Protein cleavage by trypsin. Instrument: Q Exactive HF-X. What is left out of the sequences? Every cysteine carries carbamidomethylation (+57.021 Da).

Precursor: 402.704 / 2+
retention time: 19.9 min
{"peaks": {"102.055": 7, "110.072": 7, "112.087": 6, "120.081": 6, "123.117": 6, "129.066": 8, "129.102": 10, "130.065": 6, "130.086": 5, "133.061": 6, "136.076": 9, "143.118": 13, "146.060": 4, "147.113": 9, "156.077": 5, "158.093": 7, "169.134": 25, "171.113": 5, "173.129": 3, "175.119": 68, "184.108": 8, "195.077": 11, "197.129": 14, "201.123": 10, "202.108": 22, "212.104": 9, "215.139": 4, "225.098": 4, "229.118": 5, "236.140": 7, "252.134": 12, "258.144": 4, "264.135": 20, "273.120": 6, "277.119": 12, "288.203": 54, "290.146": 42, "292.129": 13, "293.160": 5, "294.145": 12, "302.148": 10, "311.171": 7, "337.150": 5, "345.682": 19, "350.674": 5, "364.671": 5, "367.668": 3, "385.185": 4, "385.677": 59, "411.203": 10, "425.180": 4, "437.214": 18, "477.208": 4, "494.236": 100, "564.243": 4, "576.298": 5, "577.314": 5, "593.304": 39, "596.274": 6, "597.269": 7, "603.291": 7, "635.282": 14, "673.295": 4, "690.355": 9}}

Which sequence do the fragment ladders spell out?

From precursor m/z 402.704 and charge 2+, the neutral mass comes to 803.393 Da.

y series, C-terminal residue first, counted from water plus a proton (19.018):
y1 175.119: +156.101 = R
y2 290.146: +115.027 = D
y3 437.214: +147.068 = F
y4 494.236: +57.022 = G
y5 593.304: +99.068 = V
y6 690.355: +97.051 = P
Intact peptide (MH+) less the final y ion: 114.05 = N

b fragments, read from the N-terminus, starting with one proton (1.007):
b2 212.104: +211.097 = a gap (could be N + P, in either order)
b3 311.171: +99.067 = V

The spectrum matches NPVGFDR, whose calculated mass is 803.393 Da.

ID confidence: high, 99%
Peak identities:
Imm-R-NH3	112.087
Imm-F	120.081
y1-NH3	158.093
internal PV-CO	169.134
y1	175.119
a2	184.108
b2-NH3	195.077
internal PV	197.129
b2	212.104
y2-NH3	273.120
y2	290.146
b3-H2O	293.160
b3-NH3	294.145
b3	311.171
y6^2	345.682
y3	437.214
y4-NH3	477.208
y4	494.236
y5	593.304
y6	690.355